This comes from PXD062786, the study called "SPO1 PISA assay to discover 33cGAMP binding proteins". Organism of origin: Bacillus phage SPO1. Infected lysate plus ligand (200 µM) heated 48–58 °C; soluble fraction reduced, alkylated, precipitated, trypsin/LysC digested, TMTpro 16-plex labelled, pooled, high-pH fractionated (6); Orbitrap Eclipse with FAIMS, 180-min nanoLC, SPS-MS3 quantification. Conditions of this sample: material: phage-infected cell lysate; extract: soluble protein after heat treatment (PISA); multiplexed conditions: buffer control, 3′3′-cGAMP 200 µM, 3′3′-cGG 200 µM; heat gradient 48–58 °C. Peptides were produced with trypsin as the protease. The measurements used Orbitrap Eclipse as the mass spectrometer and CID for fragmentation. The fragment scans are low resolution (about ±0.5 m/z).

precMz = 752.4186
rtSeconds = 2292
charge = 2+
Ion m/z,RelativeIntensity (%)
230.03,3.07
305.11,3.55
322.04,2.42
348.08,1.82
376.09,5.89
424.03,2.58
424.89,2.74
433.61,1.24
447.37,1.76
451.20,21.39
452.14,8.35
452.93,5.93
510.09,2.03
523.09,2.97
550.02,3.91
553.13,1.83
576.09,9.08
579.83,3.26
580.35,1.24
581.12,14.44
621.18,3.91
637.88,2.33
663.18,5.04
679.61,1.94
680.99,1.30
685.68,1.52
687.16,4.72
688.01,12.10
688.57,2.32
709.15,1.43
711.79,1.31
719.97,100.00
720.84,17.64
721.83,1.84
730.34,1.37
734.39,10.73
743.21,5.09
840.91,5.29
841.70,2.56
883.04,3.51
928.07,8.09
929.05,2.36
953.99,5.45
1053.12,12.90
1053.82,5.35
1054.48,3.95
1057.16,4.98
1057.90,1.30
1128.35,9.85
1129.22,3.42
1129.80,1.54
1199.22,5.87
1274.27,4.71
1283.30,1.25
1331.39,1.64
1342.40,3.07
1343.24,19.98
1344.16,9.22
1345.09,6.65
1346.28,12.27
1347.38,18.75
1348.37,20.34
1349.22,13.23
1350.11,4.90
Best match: [TMTpro]-AAESGM[Dioxidation]AVK[TMTpro]
Chance of being right: 0.90
Elemental formula: C51[13C]14H112N12[15N]4O21S
Bond coverage: 8 of 8
Measured neutral mass: 1502.823 Da
Residues the ladder does not order: none
Fragment matches:
* 348.08 = a(1)
* 376.09 = b(1)
* 451.20 = y(1)
* 452.14 = y(1) iso1
* 550.02 = y(2)
* 576.09 = b(3)
* 621.18 = y(3)
* 663.18 = b(4)
* 719.97 = b(5)
* 720.84 = b(5) iso1
* 743.21 = parent-H2O^2+
* 883.04 = b(6)
* 928.07 = y(6)
* 929.05 = y(6) iso1
* 1053.12 = b(8)
* 1057.16 = y(7)
* 1128.35 = y(8)
* 1129.22 = y(8) iso1